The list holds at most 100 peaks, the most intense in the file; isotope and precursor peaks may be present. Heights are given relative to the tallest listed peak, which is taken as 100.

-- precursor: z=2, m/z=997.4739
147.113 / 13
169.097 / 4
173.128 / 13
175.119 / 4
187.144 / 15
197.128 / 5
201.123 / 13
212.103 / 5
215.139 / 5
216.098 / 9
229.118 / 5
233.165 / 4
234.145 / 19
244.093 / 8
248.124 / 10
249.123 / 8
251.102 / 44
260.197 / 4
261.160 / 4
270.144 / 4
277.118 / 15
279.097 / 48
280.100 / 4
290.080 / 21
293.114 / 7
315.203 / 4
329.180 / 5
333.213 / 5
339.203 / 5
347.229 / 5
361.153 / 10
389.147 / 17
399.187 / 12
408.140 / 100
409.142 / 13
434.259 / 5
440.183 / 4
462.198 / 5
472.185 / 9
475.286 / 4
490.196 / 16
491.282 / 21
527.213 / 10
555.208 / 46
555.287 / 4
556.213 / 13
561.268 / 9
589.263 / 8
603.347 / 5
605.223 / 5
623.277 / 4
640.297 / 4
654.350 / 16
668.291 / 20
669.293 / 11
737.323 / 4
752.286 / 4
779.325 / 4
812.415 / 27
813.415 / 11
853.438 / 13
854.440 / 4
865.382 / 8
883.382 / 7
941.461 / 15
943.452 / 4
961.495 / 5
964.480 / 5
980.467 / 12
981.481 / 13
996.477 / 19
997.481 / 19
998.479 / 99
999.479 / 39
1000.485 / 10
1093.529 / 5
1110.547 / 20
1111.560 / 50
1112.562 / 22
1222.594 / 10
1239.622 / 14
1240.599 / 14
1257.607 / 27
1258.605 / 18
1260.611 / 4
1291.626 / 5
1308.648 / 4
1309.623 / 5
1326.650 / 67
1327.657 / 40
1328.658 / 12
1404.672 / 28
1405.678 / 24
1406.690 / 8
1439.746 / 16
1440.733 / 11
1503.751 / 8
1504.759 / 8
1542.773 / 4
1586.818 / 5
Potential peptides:
#1 DYEFISQIGEGTYGTVSK 0.99
PTMs: none
Formula: C89H132N20O32
Calculated mass: 1992.9317 Da
Mass error: +0.8 ppm
Share of listed intensity explained: 57%
Bonds covered: 14 of 17
Source protein: Kinase, CMGC CDK (GL50803_0015397, A8B8J3)
Observed mass: 1992.933 Da
Order taken from the database: D1-Y2, I8-G9, G11-T12
Identified fragments:
408.140 b(3)
1326.650 y(13)
1111.560 y(11)
279.097 b(2)
555.208 b(4)
251.102 a(2)
1327.657 y(13)+i
812.415 y(8)
1112.562 y(11)+i
491.282 y(5)
668.291 b(5)
234.145 y(2)
654.350 y(6)
1439.746 y(14)
941.461 y(9)
277.118 internal EF
1239.622 y(12)
147.113 y(1)
409.142 b(3)+i
201.123 internal IS
173.128 internal IS-CO
556.213 b(4)+i
980.467 y(10)-H2O
1328.658 y(13)+2i
669.293 b(5)+i
813.415 y(8)+i
1222.594 y(12)-NH3
527.213 a(4)
216.098 internal SQ
244.093 internal GEG
865.382 b(7)-H2O
249.123 internal EF-CO
883.382 b(7)
293.114 internal YE
434.259 y(4)
1309.623 y(13)-NH3
329.180 internal ISQ
1586.818 y(15)
333.213 y(3)
261.160 internal FI
1308.648 y(13)-H2O
280.100 b(2)+i
440.183 internal YEF
315.203 y(3)-H2O
640.297 a(5)
233.165 internal FI-CO
737.323 b(6)-H2O

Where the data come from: Sample: Giardia lamblia ATCC 50803. Recorded for this sample: material: trophozoite cells; medium: TYI-S-33; strain: WB-C6; genotype: parental, metronidazole sensitive. The protein sample was treated with trypsin for digestion. Fragmentation by HCD; spectra measured on Q Exactive Plus.